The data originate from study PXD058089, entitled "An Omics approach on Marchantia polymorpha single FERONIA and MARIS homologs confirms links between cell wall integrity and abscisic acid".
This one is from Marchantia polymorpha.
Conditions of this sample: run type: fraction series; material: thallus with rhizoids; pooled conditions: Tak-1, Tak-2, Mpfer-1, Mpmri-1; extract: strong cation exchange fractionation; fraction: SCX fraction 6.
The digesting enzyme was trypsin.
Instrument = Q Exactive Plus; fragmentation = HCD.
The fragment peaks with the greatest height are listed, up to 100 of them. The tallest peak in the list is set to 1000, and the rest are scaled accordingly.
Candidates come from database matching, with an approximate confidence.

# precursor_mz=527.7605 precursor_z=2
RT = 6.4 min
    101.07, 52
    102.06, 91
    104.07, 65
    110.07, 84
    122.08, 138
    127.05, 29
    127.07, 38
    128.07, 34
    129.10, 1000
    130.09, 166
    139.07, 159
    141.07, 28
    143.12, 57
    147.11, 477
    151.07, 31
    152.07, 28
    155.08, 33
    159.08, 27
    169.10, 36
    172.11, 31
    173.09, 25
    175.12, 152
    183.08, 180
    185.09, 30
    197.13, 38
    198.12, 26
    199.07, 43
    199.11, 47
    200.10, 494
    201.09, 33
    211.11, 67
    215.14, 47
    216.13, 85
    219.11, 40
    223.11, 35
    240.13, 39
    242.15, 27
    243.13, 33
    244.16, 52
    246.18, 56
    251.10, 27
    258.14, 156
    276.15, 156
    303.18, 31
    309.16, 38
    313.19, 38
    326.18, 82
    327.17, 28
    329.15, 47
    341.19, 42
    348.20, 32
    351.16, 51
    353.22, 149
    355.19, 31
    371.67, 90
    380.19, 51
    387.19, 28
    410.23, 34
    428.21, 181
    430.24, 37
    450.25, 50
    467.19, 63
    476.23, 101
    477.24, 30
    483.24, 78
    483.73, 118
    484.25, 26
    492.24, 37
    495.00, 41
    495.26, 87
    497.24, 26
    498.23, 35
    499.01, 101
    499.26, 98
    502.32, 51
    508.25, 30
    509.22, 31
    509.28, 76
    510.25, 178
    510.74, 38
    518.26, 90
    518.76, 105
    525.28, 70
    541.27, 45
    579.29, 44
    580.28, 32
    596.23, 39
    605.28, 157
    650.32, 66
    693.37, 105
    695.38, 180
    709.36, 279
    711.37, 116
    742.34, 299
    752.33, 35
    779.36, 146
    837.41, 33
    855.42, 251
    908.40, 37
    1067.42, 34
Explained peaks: 147.11: y1 +K; 276.15: y2 +E; 476.23: y4 +AE; 605.28: y5 +E; 742.34: y6 +H; 371.67: y6++; 855.42: y7 +L; 428.21: y7++; 492.24: y8++ +Q; 200.10: b2 +AQ; 313.19: b3 +L; 450.25: b4 +H; 579.29: b5 +E; 650.32: b6 +A; 779.36: b7 +E; 908.40: b8 +E; 129.10: y1-H2O; 130.09: y1-NH3; 258.14: y2-H2O; 387.19: y3-H2O; 837.41: y7-H2O; 483.24: y8-H2O++; 483.73: y8-NH3++; 183.08: b2-NH3; 172.11: a2; 518.76: p-H2O++; 173.09: EA-CO internal; 201.09: EA internal; 242.15: QL internal; 380.19: LHE internal; 467.19: HEAE internal; 101.07: Imm-Q; 102.06: Imm-E; 110.07: Imm-H
Leading candidate: AQLHEAEEK, confident
Modified residues: none | Theoretical neutral mass: 1053.5091 Da | Mass error: -2.5 ppm | Explained intensity: 55% | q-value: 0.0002 | Measured neutral mass: 1053.506 Da | Order not shown by the fragments: none